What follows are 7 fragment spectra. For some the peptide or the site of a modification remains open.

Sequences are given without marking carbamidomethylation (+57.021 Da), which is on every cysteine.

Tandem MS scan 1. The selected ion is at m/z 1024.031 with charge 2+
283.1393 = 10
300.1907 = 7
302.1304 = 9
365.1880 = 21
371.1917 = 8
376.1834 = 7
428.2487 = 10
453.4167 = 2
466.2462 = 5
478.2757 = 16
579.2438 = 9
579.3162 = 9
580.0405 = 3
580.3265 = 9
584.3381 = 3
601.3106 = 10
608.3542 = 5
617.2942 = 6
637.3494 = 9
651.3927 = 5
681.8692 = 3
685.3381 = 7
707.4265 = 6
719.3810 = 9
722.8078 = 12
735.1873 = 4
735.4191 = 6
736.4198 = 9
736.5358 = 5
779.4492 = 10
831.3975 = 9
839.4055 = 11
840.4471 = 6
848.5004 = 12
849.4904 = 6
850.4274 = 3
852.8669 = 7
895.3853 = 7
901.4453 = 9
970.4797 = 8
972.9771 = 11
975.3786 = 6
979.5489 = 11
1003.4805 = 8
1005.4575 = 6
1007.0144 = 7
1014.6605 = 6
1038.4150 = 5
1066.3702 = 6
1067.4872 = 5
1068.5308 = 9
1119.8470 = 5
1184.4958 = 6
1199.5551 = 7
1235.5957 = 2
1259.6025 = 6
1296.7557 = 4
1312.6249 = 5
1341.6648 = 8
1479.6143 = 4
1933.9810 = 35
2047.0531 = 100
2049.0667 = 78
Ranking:
1. LHNITGVLMTDSDFVSAVK (confidence 85%)
2. another sequence or form (confidence 15%)
Mods: none | Elemental formula: C90H147N23O29S | Calculated monoisotopic mass: 2046.0456 Da | Cleavages seen: 8 of 18 | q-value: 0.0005
Identified fragments:
283.1393 = 10 = unassigned
300.1907 = 7 = y3-NH3
302.1304 = 9 = unassigned
365.1880 = 21 = b3
371.1917 = 8 = unassigned
376.1834 = 7 = unassigned
428.2487 = 10 = unassigned
453.4167 = 2 = unassigned
466.2462 = 5 = unassigned
478.2757 = 16 = b4
579.2438 = 9 = unassigned
579.3162 = 9 = b5
580.0405 = 3 = unassigned
580.3265 = 9 = unassigned
584.3381 = 3 = unassigned
601.3106 = 10 = unassigned
608.3542 = 5 = unassigned
617.2942 = 6 = unassigned
637.3494 = 9 = unassigned
651.3927 = 5 = unassigned
681.8692 = 3 = unassigned
685.3381 = 7 = unassigned
707.4265 = 6 = unassigned
719.3810 = 9 = unassigned
722.8078 = 12 = unassigned
735.1873 = 4 = unassigned
735.4191 = 6 = b7
736.4198 = 9 = unassigned
736.5358 = 5 = unassigned
779.4492 = 10 = unassigned
831.3975 = 9 = unassigned
839.4055 = 11 = unassigned
840.4471 = 6 = unassigned
848.5004 = 12 = b8
849.4904 = 6 = unassigned
850.4274 = 3 = unassigned
852.8669 = 7 = unassigned
895.3853 = 7 = unassigned
901.4453 = 9 = b17^2
970.4797 = 8 = unassigned
972.9771 = 11 = unassigned
975.3786 = 6 = unassigned
979.5489 = 11 = b9
1003.4805 = 8 = unassigned
1005.4575 = 6 = unassigned
1007.0144 = 7 = unassigned
1014.6605 = 6 = unassigned
1038.4150 = 5 = unassigned
1066.3702 = 6 = unassigned
1067.4872 = 5 = unassigned
1068.5308 = 9 = y10
1119.8470 = 5 = unassigned
1184.4958 = 6 = unassigned
1199.5551 = 7 = y11
1235.5957 = 2 = unassigned
1259.6025 = 6 = unassigned
1296.7557 = 4 = unassigned
1312.6249 = 5 = y12
1341.6648 = 8 = unassigned
1479.6143 = 4 = unassigned
1933.9810 = 35 = y18
2047.0531 = 100 = precursor
2049.0667 = 78 = unassigned

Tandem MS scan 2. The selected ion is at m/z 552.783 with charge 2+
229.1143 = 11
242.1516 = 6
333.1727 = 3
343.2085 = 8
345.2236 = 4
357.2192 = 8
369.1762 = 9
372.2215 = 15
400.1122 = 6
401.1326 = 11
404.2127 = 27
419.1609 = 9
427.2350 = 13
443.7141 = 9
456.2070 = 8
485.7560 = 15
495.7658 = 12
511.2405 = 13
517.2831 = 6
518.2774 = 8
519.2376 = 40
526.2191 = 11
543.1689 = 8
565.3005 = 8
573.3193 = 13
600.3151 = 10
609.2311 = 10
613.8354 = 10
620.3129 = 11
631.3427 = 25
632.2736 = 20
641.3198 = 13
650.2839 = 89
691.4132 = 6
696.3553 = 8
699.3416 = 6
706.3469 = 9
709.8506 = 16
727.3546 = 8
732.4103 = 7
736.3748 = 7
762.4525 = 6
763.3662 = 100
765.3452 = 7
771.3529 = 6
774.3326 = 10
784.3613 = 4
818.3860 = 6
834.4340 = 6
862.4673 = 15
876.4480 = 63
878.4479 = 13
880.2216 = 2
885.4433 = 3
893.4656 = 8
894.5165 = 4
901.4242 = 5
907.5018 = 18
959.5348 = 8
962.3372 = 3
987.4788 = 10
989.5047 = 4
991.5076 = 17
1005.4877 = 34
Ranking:
1. VELLMDAEGK (confidence 99%)
Mods: none | Elemental formula: C47H81N11O17S | Calculated monoisotopic mass: 1103.5533 Da | Cleavages seen: 8 of 9 | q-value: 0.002
Identified fragments:
229.1143 = 11 = b2
242.1516 = 6 = unassigned
333.1727 = 3 = y3
343.2085 = 8 = unassigned
345.2236 = 4 = unassigned
357.2192 = 8 = unassigned
369.1762 = 9 = unassigned
372.2215 = 15 = unassigned
400.1122 = 6 = unassigned
401.1326 = 11 = unassigned
404.2127 = 27 = y4
419.1609 = 9 = unassigned
427.2350 = 13 = unassigned
443.7141 = 9 = unassigned
456.2070 = 8 = unassigned
485.7560 = 15 = unassigned
495.7658 = 12 = unassigned
511.2405 = 13 = unassigned
517.2831 = 6 = unassigned
518.2774 = 8 = unassigned
519.2376 = 40 = y5
526.2191 = 11 = unassigned
543.1689 = 8 = unassigned
565.3005 = 8 = unassigned
573.3193 = 13 = unassigned
600.3151 = 10 = unassigned
609.2311 = 10 = unassigned
613.8354 = 10 = unassigned
620.3129 = 11 = unassigned
631.3427 = 25 = unassigned
632.2736 = 20 = y6-H2O
641.3198 = 13 = unassigned
650.2839 = 89 = y6
691.4132 = 6 = unassigned
696.3553 = 8 = unassigned
699.3416 = 6 = unassigned
706.3469 = 9 = unassigned
709.8506 = 16 = unassigned
727.3546 = 8 = unassigned
732.4103 = 7 = unassigned
736.3748 = 7 = unassigned
762.4525 = 6 = unassigned
763.3662 = 100 = y7
765.3452 = 7 = unassigned
771.3529 = 6 = unassigned
774.3326 = 10 = unassigned
784.3613 = 4 = unassigned
818.3860 = 6 = unassigned
834.4340 = 6 = unassigned
862.4673 = 15 = unassigned
876.4480 = 63 = y8
878.4479 = 13 = unassigned
880.2216 = 2 = unassigned
885.4433 = 3 = unassigned
893.4656 = 8 = unassigned
894.5165 = 4 = unassigned
901.4242 = 5 = b8
907.5018 = 18 = unassigned
959.5348 = 8 = unassigned
962.3372 = 3 = unassigned
987.4788 = 10 = y9-H2O
989.5047 = 4 = unassigned
991.5076 = 17 = unassigned
1005.4877 = 34 = y9

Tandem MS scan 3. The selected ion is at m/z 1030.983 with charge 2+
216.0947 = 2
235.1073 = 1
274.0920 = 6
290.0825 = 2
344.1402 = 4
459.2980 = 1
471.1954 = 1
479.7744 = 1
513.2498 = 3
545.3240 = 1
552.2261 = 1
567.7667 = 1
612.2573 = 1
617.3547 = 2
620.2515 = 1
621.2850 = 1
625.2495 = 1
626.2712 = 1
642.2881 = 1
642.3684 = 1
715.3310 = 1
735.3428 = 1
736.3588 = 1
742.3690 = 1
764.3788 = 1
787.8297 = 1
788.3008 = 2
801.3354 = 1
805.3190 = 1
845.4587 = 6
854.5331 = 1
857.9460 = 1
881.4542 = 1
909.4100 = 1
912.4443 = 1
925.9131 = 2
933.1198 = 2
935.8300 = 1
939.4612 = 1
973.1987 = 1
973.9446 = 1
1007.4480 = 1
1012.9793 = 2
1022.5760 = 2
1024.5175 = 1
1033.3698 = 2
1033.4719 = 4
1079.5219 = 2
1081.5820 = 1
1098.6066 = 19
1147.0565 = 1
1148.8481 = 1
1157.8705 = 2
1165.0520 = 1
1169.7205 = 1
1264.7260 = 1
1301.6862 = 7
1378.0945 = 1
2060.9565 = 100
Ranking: unidentified

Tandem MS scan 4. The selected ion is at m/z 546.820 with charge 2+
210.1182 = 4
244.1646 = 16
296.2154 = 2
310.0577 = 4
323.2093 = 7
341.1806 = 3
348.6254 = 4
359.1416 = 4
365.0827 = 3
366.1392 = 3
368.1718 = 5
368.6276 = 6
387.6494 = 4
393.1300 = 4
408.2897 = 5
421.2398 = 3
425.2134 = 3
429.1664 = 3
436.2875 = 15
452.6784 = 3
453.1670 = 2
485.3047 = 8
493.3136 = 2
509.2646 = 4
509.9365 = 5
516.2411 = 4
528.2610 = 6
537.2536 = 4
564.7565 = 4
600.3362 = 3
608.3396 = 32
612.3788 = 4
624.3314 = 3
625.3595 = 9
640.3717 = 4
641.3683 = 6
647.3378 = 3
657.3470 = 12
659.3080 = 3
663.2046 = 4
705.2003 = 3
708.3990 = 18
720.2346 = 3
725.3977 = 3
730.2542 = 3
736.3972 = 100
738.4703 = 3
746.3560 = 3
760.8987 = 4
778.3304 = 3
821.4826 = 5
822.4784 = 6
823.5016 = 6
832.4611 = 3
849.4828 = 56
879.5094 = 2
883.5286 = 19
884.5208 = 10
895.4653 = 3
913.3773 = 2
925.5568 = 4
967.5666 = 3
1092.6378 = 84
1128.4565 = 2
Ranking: unknown

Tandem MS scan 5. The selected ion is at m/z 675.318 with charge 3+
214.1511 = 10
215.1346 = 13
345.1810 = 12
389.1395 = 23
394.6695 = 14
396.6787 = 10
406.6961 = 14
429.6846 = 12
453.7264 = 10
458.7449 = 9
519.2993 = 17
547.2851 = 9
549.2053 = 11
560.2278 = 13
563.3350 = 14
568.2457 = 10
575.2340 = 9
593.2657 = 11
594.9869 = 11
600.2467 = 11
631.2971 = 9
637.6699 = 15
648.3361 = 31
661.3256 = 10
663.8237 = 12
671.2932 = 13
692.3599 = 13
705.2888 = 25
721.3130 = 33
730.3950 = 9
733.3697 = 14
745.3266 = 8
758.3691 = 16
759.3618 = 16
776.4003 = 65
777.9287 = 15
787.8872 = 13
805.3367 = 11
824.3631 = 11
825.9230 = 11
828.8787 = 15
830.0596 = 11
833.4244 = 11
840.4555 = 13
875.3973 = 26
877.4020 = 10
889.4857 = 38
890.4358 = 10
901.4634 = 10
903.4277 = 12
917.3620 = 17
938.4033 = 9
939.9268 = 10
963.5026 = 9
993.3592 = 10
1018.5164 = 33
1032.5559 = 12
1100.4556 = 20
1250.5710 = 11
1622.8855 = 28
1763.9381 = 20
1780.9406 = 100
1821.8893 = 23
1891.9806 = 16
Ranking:
1. AMK[Carbamyl]DEEKMELQEMQLK (confidence 25%)
2. AMKDEEK[Carbamyl]MELQEMQLK (confidence 15%)
3. another sequence or form (confidence 60%)
The site of the modification is ambiguous.
Identified fragments, assuming the first:
214.1511 = 10 = unassigned
215.1346 = 13 = unassigned
345.1810 = 12 = unassigned
389.1395 = 23 = unassigned
394.6695 = 14 = unassigned
396.6787 = 10 = unassigned
406.6961 = 14 = unassigned
429.6846 = 12 = b7-NH3^2
453.7264 = 10 = unassigned
458.7449 = 9 = unassigned
519.2993 = 17 = y4
547.2851 = 9 = unassigned
549.2053 = 11 = unassigned
560.2278 = 13 = unassigned
563.3350 = 14 = unassigned
568.2457 = 10 = b9^2
575.2340 = 9 = unassigned
593.2657 = 11 = unassigned
594.9869 = 11 = unassigned
600.2467 = 11 = b5-H2O
631.2971 = 9 = unassigned
637.6699 = 15 = unassigned
648.3361 = 31 = y5
661.3256 = 10 = unassigned
663.8237 = 12 = unassigned
671.2932 = 13 = unassigned
692.3599 = 13 = unassigned
705.2888 = 25 = unassigned
721.3130 = 33 = unassigned
730.3950 = 9 = unassigned
733.3697 = 14 = unassigned
745.3266 = 8 = unassigned
758.3691 = 16 = unassigned
759.3618 = 16 = unassigned
776.4003 = 65 = y6
777.9287 = 15 = unassigned
787.8872 = 13 = unassigned
805.3367 = 11 = unassigned
824.3631 = 11 = unassigned
825.9230 = 11 = unassigned
828.8787 = 15 = unassigned
830.0596 = 11 = unassigned
833.4244 = 11 = unassigned
840.4555 = 13 = unassigned
875.3973 = 26 = b7
877.4020 = 10 = unassigned
889.4857 = 38 = y7
890.4358 = 10 = unassigned
901.4634 = 10 = unassigned
903.4277 = 12 = unassigned
917.3620 = 17 = unassigned
938.4033 = 9 = unassigned
939.9268 = 10 = unassigned
963.5026 = 9 = unassigned
993.3592 = 10 = unassigned
1018.5164 = 33 = unassigned
1032.5559 = 12 = unassigned
1100.4556 = 20 = unassigned
1250.5710 = 11 = unassigned
1622.8855 = 28 = unassigned
1763.9381 = 20 = unassigned
1780.9406 = 100 = unassigned
1821.8893 = 23 = y14
1891.9806 = 16 = unassigned

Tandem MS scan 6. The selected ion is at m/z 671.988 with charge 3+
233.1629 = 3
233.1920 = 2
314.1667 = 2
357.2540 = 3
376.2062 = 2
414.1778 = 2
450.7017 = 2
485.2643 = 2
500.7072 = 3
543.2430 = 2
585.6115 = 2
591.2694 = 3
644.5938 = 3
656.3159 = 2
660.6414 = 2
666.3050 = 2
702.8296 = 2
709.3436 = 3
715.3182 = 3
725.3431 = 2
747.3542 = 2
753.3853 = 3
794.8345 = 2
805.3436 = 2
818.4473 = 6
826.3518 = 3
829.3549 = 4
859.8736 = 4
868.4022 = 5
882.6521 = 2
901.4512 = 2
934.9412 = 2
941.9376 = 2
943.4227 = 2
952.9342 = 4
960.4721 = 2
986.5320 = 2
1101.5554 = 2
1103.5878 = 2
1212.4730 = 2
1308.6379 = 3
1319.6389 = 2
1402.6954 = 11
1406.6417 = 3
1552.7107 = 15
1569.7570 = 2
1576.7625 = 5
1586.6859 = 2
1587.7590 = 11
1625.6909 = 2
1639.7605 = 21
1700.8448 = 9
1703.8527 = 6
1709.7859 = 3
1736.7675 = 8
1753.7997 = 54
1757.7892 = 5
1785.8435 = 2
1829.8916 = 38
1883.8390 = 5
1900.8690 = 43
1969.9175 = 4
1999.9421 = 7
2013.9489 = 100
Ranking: no confident match

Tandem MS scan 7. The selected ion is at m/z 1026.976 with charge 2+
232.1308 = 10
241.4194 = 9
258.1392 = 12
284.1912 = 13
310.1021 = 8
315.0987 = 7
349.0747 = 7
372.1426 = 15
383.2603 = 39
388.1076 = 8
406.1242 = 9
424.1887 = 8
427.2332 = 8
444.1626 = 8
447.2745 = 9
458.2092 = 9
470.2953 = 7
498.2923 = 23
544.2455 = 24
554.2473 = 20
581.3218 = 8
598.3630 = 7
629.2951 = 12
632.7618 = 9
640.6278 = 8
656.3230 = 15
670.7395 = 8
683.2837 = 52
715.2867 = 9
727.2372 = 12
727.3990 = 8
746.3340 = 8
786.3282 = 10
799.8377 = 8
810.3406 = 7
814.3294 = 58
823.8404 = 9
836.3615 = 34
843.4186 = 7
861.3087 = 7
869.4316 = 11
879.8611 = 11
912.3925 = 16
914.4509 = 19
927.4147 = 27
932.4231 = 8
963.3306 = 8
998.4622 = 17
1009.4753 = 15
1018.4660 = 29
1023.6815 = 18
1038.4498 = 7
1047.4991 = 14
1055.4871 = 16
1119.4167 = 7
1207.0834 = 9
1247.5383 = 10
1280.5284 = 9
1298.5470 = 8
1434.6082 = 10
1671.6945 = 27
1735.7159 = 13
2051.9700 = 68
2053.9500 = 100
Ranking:
1. VLAVN[Deamidated]QENEQLMEDYEK (confidence 98%)
Mods: deamidation on N5 | Elemental formula: C87H137N21O34S | Calculated monoisotopic mass: 2051.9358 Da | Cleavages seen: 10 of 16
Identified fragments:
232.1308 = 10 = unassigned
241.4194 = 9 = unassigned
258.1392 = 12 = y2-H2O
284.1912 = 13 = b3
310.1021 = 8 = unassigned
315.0987 = 7 = unassigned
349.0747 = 7 = unassigned
372.1426 = 15 = unassigned
383.2603 = 39 = b4
388.1076 = 8 = unassigned
406.1242 = 9 = unassigned
424.1887 = 8 = unassigned
427.2332 = 8 = unassigned
444.1626 = 8 = unassigned
447.2745 = 9 = unassigned
458.2092 = 9 = unassigned
470.2953 = 7 = a5
498.2923 = 23 = b5
544.2455 = 24 = unassigned
554.2473 = 20 = y4
581.3218 = 8 = unassigned
598.3630 = 7 = unassigned
629.2951 = 12 = unassigned
632.7618 = 9 = unassigned
640.6278 = 8 = unassigned
656.3230 = 15 = unassigned
670.7395 = 8 = unassigned
683.2837 = 52 = y5
715.2867 = 9 = unassigned
727.2372 = 12 = unassigned
727.3990 = 8 = unassigned
746.3340 = 8 = unassigned
786.3282 = 10 = unassigned
799.8377 = 8 = unassigned
810.3406 = 7 = unassigned
814.3294 = 58 = y6
823.8404 = 9 = unassigned
836.3615 = 34 = unassigned
843.4186 = 7 = unassigned
861.3087 = 7 = unassigned
869.4316 = 11 = b8
879.8611 = 11 = unassigned
912.3925 = 16 = y15-NH3^2
914.4509 = 19 = unassigned
927.4147 = 27 = y7
932.4231 = 8 = unassigned
963.3306 = 8 = unassigned
998.4622 = 17 = b9
1009.4753 = 15 = unassigned
1018.4660 = 29 = precursor-NH3^2
1023.6815 = 18 = unassigned
1038.4498 = 7 = y8-NH3
1047.4991 = 14 = unassigned
1055.4871 = 16 = y8
1119.4167 = 7 = unassigned
1207.0834 = 9 = unassigned
1247.5383 = 10 = unassigned
1280.5284 = 9 = y10-H2O
1298.5470 = 8 = y10
1434.6082 = 10 = unassigned
1671.6945 = 27 = unassigned
1735.7159 = 13 = unassigned
2051.9700 = 68 = unassigned
2053.9500 = 100 = unassigned

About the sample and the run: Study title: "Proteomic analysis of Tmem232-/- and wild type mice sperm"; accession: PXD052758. The sample was obtained from Mus musculus. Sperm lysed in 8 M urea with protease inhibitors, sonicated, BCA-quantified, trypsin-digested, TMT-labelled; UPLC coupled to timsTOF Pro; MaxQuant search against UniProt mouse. Digestion: trypsin. Spectrometer: timsTOF Pro. The software merged each recognised isotope cluster into one peak at charge 1.